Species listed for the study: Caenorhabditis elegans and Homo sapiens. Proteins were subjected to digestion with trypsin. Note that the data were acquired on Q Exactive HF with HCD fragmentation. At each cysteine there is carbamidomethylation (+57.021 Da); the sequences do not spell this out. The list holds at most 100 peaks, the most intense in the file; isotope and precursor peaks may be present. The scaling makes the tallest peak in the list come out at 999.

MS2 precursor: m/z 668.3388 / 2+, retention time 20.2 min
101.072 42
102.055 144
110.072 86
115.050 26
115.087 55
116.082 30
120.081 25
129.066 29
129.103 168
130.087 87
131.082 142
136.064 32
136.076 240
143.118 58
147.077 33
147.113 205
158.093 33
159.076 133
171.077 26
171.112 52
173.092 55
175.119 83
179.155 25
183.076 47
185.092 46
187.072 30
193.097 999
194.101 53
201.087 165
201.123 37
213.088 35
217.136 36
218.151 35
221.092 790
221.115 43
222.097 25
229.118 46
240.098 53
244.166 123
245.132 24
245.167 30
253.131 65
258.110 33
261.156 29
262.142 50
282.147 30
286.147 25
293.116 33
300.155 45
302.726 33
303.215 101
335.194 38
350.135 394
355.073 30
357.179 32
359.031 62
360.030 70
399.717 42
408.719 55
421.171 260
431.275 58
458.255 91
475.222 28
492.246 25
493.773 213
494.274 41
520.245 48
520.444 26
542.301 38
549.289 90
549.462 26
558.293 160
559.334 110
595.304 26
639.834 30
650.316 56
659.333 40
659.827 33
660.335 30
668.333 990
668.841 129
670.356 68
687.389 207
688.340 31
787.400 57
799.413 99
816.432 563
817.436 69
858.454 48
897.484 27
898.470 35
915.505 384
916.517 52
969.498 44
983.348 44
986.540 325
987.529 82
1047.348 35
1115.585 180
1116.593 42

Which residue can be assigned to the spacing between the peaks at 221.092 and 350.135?
The residue matching the gap of 129.043 is glutamate (E), residue mass 129.043.

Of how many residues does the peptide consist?
It has 11 residues.

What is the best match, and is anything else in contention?
1) GYEAVEQQQRK, 0.99

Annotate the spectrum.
[(147.113, "y1"), (303.215, "y2"), (431.275, "y3"), (559.334, "y4"), (687.389, "y5"), (816.432, "y6"), (408.719, "y6^2"), (915.505, "y7"), (458.255, "y7^2"), (986.540, "y8"), (493.773, "y8^2"), (1115.585, "y9"), (558.293, "y9^2"), (639.834, "y10^2"), (221.092, "b2"), (350.135, "b3"), (421.171, "b4"), (520.245, "b5"), (129.103, "y1-H2O"), (130.087, "y1-NH3"), (542.301, "y4-NH3"), (670.356, "y5-NH3"), (799.413, "y6-NH3"), (399.717, "y6-H2O^2"), (897.484, "y7-H2O"), (898.470, "y7-NH3"), (549.289, "y9-H2O^2"), (193.097, "a2"), (492.246, "a5"), (659.333, "precursor-H2O^2"), (659.827, "precursor-NH3^2"), (668.333, "precursor^2"), (143.118, "internal-AV-CO"), (171.112, "internal-AV"), (173.092, "internal-EA-CO"), (183.076, "internal-EA-H2O"), (201.087, "internal-EA"), (201.123, "internal-VE-CO"), (229.118, "internal-VE"), (240.098, "internal-EQ-H2O"), (258.110, "internal-EQ"), (282.147, "internal-EAV-H2O"), (293.116, "internal-YE"), (300.155, "internal-EAV"), (357.179, "internal-VEQ"), (101.072, "Q immonium"), (102.055, "E immonium"), (136.076, "Y immonium"), (194.101, "a2+i"), (222.097, "b2+i"), (494.274, "y8^2+i"), (817.436, "y6+i"), (1116.593, "y9+i")]

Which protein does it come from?
Vitellogenin-1 (vit-1, P55155, Caenorhabditis elegans), residues 1559 to 1569.